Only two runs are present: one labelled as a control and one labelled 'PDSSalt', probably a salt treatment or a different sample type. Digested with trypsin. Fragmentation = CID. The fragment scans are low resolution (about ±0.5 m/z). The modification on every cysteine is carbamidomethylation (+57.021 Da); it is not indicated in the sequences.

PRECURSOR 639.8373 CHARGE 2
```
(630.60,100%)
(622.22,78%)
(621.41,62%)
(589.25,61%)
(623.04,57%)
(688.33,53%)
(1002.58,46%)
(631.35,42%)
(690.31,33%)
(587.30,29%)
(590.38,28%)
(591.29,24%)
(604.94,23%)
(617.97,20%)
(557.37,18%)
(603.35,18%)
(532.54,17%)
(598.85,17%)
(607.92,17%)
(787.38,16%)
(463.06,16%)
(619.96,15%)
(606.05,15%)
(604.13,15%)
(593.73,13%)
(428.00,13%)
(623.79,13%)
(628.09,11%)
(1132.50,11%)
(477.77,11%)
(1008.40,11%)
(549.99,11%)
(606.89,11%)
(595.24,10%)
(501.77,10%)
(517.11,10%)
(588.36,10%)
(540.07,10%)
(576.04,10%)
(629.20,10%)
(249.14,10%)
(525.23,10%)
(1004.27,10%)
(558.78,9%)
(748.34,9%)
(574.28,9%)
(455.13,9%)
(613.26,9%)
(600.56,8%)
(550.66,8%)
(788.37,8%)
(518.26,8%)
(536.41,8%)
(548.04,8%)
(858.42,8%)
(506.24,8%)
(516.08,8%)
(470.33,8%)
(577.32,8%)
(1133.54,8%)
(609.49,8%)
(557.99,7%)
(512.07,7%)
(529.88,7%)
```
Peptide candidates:
1) IYSQVVGEQQK | very high
Molecular formula: C56H91N15O19 | Monoisotopic mass: 1277.6616 Da | Error: -1.2 ppm | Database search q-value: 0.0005
Peak labels:
```
(630.60,100%) [prec-H2O++]
(622.22,78%) [?]
(621.41,62%) [?]
(589.25,61%) [y5]
(623.04,57%) [?]
(688.33,53%) [y6]
(1002.58,46%) [y9]
(631.35,42%) [?]
(690.31,33%) [b6]
(587.30,29%) [?]
(590.38,28%) [y5 13C]
(591.29,24%) [?]
(604.94,23%) [?]
(617.97,20%) [?]
(557.37,18%) [?]
(603.35,18%) [?]
(532.54,17%) [?]
(598.85,17%) [?]
(607.92,17%) [?]
(787.38,16%) [y7]
(463.06,16%) [?]
(619.96,15%) [?]
(606.05,15%) [?]
(604.13,15%) [?]
(593.73,13%) [?]
(428.00,13%) [?]
(623.79,13%) [?]
(628.09,11%) [?]
(1132.50,11%) [b10]
(477.77,11%) [?]
(1008.40,11%) [?]
(549.99,11%) [?]
(606.89,11%) [?]
(595.24,10%) [?]
(501.77,10%) [y9++]
(517.11,10%) [?]
(588.36,10%) [?]
(540.07,10%) [?]
(576.04,10%) [?]
(629.20,10%) [?]
(249.14,10%) [a2]
(525.23,10%) [?]
(1004.27,10%) [?]
(558.78,9%) [?]
(748.34,9%) [?]
(574.28,9%) [b5-NH3]
(455.13,9%) [?]
(613.26,9%) [?]
(600.56,8%) [?]
(550.66,8%) [?]
(788.37,8%) [y7 13C]
(518.26,8%) [?]
(536.41,8%) [?]
(548.04,8%) [?]
(858.42,8%) [b8-H2O]
(506.24,8%) [?]
(516.08,8%) [?]
(470.33,8%) [?]
(577.32,8%) [?]
(1133.54,8%) [b10 13C]
(609.49,8%) [?]
(557.99,7%) [?]
(512.07,7%) [?]
(529.88,7%) [?]
```